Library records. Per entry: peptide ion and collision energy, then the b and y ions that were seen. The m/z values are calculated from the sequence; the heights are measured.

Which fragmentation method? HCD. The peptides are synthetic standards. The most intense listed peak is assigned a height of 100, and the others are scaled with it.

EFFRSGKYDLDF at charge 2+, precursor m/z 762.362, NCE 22
166.086	2	y1
277.118	3	b2
281.113	6	y2
394.197	4	y3
509.224	3	y4
565.767	12	b9++
580.288	4	b4
622.309	26	b10++
624.306	3	y10++
667.320	2	b5
672.288	4	y5
679.822	100	b11++
697.841	9	y11++
724.341	2	b6
852.436	10	b7
857.404	1	y7
944.436	2	y8
1015.500	6	b8
1100.537	1	y9
1130.526	7	b9
1243.611	2	b10
1247.605	2	y10

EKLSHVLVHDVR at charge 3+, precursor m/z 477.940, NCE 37
175.119	16	y1
195.111	2	y3++
258.145	2	b2
263.640	19	y4++
274.187	100	y2
298.164	1	b5++
313.174	3	y5++
369.716	2	y6++
371.229	3	b3
389.214	13	y3
419.251	3	y7++
487.780	4	y8++
526.273	25	y4
531.296	5	y9++
587.838	1	y10++
595.320	6	b5
625.342	26	y5
694.388	2	b6
738.426	38	y6
837.494	20	y7
974.553	1	y8

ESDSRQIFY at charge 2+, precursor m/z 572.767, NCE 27
182.081	78	y1
217.082	5	b2
329.150	100	y2
352.154	8	b6++
408.696	11	b7++
482.230	6	b8++
575.242	5	b5
703.301	27	b6
726.393	4	y5
813.425	8	y6
816.385	92	b7
928.452	20	y7
963.453	42	b8
1015.484	5	y8

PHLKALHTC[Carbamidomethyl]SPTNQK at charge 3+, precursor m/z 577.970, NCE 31
147.113	24	y1
235.119	100	b2
275.171	2	y2
348.203	8	b3
389.214	8	y3
399.243	10	b7++
449.767	4	b8++
468.216	4	y8++
536.746	8	y9++
573.298	12	b10++
587.315	22	y5
593.288	4	y10++
628.806	8	y11++
660.419	2	b6
672.348	8	b12++
674.347	18	y6
692.854	22	y12++
729.370	16	b13++
749.396	54	y13++
793.399	6	b14++
797.478	8	b7
817.925	8	y14++
834.377	18	y7
935.425	28	y8
1072.484	4	y9

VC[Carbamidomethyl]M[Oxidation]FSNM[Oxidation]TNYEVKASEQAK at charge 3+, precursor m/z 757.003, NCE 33
147.113	40	y1
218.150	24	y2
260.106	100	b2
346.208	12	y3
407.142	40	b3
562.283	52	y5
633.320	88	y6
684.344	16	y12++
757.861	96	y13++
761.415	80	y7
814.883	16	y14++
858.399	56	y15++
860.484	40	y8
931.933	76	y16++
989.526	52	y9
1005.451	24	y17++
1152.589	28	y10
1266.632	16	y11
1367.680	8	y12

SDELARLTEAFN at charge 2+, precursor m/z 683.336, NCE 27
133.061	69	y1
203.066	9	b2
280.129	50	y2
332.109	19	b3
351.166	11	y3
445.193	6	b4
480.209	7	y4
508.256	10	b9++
543.775	19	b10++
617.309	8	b11++
672.331	11	b6
785.415	14	b7
850.442	9	y7
886.463	20	b8
921.479	17	y8
1015.505	39	b9
1086.543	100	b10
1233.611	66	b11

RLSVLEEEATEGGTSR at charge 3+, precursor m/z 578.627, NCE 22
175.119	2	y1
262.151	5	y2
285.192	2	b5++
303.646	3	y6++
349.713	4	b6++
354.170	21	y7++
363.199	5	y3
389.688	8	y8++
414.235	11	b7++
420.220	22	y4
454.209	3	y9++
456.293	10	b4
477.242	100	y5
478.756	38	b8++
514.275	31	b9++
518.731	3	y10++
564.798	27	b10++
569.377	22	b5
583.252	1	y11++
606.284	50	y6
629.320	4	b11++
639.794	1	y12++
657.830	6	b12++
689.328	3	y13++
698.420	25	b6
707.332	51	y7
736.865	2	b14++
778.369	21	y8
780.381	1	b15++
827.462	20	b7
907.412	6	y9
956.505	23	b8
1027.542	19	b9
1036.454	2	y10
1128.589	5	b10

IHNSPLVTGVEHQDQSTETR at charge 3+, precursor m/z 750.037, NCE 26
251.150	59	b2
276.167	12	y2
365.193	12	b3
452.225	12	b4
898.942	35	y16++
942.458	29	y17++
999.480	100	y18++